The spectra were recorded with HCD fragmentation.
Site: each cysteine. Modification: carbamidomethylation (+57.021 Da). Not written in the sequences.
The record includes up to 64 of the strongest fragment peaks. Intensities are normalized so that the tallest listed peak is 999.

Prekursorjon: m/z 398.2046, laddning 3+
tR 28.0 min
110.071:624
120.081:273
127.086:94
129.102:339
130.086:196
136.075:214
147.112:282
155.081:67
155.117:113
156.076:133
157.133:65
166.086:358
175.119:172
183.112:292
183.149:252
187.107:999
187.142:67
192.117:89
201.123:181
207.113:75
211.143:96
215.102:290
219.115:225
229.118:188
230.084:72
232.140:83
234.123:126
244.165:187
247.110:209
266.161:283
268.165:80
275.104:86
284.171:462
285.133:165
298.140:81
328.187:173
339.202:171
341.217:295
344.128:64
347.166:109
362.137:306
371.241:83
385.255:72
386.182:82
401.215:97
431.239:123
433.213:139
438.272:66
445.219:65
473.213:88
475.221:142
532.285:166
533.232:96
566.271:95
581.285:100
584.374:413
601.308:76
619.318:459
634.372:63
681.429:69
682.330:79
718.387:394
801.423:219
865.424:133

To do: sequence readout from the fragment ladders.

Precursor record: m/z 398.2046 | charge 3+ | neutral mass 1191.592 Da.

y fragments, read from the C-terminus, starting with one water and one proton (19.018):
y1 147.112: +128.094 = K
y2 284.171: +137.059 = H
y3 431.239: +147.068 = F
y4 532.285: +101.046 = T
y5 619.318: +87.033 = S
y6 718.387: +99.069 = V
y7 865.424: +147.037 = M(+15.99)
From the last y ion to the whole peptide (MH+): 327.18 = a gap, not read here

b-ion series, N-terminus onward, starting at 1.007 (a proton):
b2 229.118: +228.111 = a mass that would fit D + L/I, or E + V, or M + P
b3 328.187: +99.069 = V
b4 475.221: +147.034 = M(+15.99)

Putting the steps together: (228.111 Da)VM(+15.99)VSTFHK. This is not a full sequence.

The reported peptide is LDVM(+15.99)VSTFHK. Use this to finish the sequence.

228.111 = LD (calculated 228.111)
Its calculated mass is 1191.596 Da, and the precursor gives 1191.592.

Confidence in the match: firm, 99%
Peak annotations:
imm H 110.07
y2 284.17
y5 619.32
y6 718.39
y1-H2O 129.10
int(DVM(+15.99)) 362.14
y2-H2O 266.16
y1 147.11
imm F 120.08
y7-CH4SO 801.42
y1-NH3 130.09
b2 229.12
a2 201.12
b3 328.19
y4 532.29
b4 475.22
y7 2+ 433.21
y7 865.42
y3 431.24
y7-CH4SO 2+ 401.22
int(STFH) 473.21
int(TFH) 386.18
y5-H2O 601.31